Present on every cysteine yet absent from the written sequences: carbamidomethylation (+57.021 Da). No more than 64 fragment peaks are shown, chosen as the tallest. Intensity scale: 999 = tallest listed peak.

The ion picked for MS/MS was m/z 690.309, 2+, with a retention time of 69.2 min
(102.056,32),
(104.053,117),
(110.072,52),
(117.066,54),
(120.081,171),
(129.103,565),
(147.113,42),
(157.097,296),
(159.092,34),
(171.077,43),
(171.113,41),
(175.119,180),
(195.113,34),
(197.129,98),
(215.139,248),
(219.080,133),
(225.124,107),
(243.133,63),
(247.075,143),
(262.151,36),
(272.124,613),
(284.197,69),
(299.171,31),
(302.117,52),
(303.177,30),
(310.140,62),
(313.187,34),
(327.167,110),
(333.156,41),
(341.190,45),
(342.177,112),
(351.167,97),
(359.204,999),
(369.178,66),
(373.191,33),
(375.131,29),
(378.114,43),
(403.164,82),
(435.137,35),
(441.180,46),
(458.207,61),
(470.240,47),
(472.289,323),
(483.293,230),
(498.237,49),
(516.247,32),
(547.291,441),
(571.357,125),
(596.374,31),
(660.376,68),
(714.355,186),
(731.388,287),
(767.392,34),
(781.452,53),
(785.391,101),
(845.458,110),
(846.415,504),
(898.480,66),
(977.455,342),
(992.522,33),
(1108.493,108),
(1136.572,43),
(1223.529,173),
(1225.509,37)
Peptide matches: {"GVDMMDCVLPSR": 0.99}
Chemical formula: C55H94N16O19S3
Explained intensity: 64%
Cleavages seen: 10 of 11
Protein: Queuine tRNA-ribosyltransferase (tgt, A1B392)
Position in protein: 266-277
Order taken from the database: G1-V2
Peak assignments:
104.053  Imm-M
129.103  a2
157.097  b2
175.119  y1
219.080  int DM-CO
247.075  int DM
262.151  y2
272.124  b3
341.190  y3-H2O
342.177  y3-NH3
359.204  y3
373.191  int CVL
375.131  int DCV
378.114  int DMM
403.164  b4
470.240  int CVLP
472.289  y4
571.357  y5
714.355  y6-NH3
731.388  y6
846.415  y7
977.455  y8
1108.493  y9
1223.529  y10

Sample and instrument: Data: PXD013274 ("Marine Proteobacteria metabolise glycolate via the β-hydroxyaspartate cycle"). Source species: Paracoccus denitrificans PD1222. Digestion of the proteins employed trypsin. For these measurements the instrument was Q Exactive.